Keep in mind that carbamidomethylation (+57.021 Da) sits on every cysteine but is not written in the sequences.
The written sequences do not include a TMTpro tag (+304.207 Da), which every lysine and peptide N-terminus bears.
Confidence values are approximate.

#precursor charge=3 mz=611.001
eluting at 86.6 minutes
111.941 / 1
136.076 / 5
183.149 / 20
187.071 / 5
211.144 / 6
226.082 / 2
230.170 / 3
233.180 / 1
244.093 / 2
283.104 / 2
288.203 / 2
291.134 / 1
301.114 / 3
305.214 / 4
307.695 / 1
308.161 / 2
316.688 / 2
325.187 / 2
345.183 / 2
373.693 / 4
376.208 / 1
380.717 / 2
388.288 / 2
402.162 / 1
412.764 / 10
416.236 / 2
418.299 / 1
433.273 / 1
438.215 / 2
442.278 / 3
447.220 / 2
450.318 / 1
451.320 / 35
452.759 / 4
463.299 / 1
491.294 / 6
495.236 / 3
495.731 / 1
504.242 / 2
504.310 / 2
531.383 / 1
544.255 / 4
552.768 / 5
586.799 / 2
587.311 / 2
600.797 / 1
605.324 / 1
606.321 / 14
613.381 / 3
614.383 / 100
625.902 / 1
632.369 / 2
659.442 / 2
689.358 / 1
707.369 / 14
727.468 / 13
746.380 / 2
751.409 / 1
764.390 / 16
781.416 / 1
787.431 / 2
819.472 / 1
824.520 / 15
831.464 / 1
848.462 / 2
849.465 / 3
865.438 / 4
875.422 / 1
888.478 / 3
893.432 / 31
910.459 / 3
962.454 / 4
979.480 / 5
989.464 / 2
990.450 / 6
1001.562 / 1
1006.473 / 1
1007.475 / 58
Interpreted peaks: 451.320 y1 +K | 614.383 y2 +Y | 307.695 y2^2 | 727.468 y3 +I | 824.520 y4 +P | 412.764 y4^2 | 491.294 b1 +W | 606.321 b2 +D | 707.369 b3 +T | 764.390 b4 +G | 893.432 b5 +E | 1007.475 b6 +N | 689.358 b3-H2O | 746.380 b4-H2O | 875.422 b5-H2O | 989.464 b6-H2O | 990.450 b6-NH3 | 463.299 a1 | 865.438 a5 | 979.480 a6 | 605.324 precursor-NH3^3 | 183.149 int PI-CO | 187.071 int GE | 211.144 int PI | 226.082 int EN-H2O | 244.093 int EN | 283.104 int GEN-H2O | 301.114 int GEN | 325.187 int NPI | 402.162 int TGEN | 136.076 imm Y | 305.214 cleaved tag
Possible sequences:
#1 WDTGENPIYK | confident
Elemental formula: C72[13C]14H129N15[15N]4O24; Theoretical neutral mass: 1829.9809 Da; Matched intensity: 81%; Bonds covered: 9 of 9; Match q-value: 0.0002; Precursor neutral mass: 1829.981 Da; Residues the ladder does not order: none

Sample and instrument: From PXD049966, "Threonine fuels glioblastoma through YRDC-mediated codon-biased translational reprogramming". The biological material was derived from Homo sapiens. Recorded for this sample: strain: GSC456; material: glioblastoma stem cells; health: glioblastoma; fraction: 04. The peptides result from digestion with trypsin. Run on Orbitrap Fusion Lumos, fragmented with HCD.